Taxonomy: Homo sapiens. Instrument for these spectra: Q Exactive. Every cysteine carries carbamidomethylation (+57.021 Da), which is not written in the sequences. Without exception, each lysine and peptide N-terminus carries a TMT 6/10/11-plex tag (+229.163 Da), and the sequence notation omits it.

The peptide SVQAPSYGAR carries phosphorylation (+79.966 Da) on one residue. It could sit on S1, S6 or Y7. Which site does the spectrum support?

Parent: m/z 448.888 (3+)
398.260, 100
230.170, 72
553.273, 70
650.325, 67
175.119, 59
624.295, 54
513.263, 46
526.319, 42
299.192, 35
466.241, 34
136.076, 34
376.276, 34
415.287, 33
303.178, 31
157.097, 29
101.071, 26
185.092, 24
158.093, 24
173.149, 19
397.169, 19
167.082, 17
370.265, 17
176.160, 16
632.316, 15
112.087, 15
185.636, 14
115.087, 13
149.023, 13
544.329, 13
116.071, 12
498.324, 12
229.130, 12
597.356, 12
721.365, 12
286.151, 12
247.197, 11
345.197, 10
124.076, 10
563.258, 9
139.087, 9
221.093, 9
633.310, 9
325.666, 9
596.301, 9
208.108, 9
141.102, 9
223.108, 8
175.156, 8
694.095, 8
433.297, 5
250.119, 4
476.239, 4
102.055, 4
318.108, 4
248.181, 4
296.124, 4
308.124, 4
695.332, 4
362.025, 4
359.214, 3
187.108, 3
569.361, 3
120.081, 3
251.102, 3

The assignment to S1 agrees with y5 at 553.273, b3 at 624.295 and y6 at 650.325, while the assignment to S6 does not. The evidence from y5 at 553.273, b3 at 624.295 and y6 at 650.325 fits S1 and not Y7. The residue carrying it is S1: S[Phospho]VQAPSYGAR.

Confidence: high, 99%
Ions assigned: 101.071 = Imm-Q | 112.087 = Imm-R-NH3 | 136.076 = Imm-Y | 157.097 = internal-PS-CO | 158.093 = y1-NH3 | 167.082 = internal-PS-H2O | 175.119 = y1 | 185.092 = internal-PS | 221.093 = internal-YG | 223.108 = internal-SY-CO | 229.130 = y2-NH3 | 230.170 = whole tag | 251.102 = internal-SY | 286.151 = y3-NH3 | 303.178 = y3 | 308.124 = internal-SYG | 325.666 = y6++ | 397.169 = b1 | 398.260 = b2-H3PO4 | 466.241 = y4 | 526.319 = b3-H3PO4 | 553.273 = y5 | 596.301 = a3 | 597.356 = b4-H3PO4 | 624.295 = b3 | 632.316 = y6-H2O | 633.310 = y6-H2O M+1 | 650.325 = y6 | 695.332 = b4 | 721.365 = y7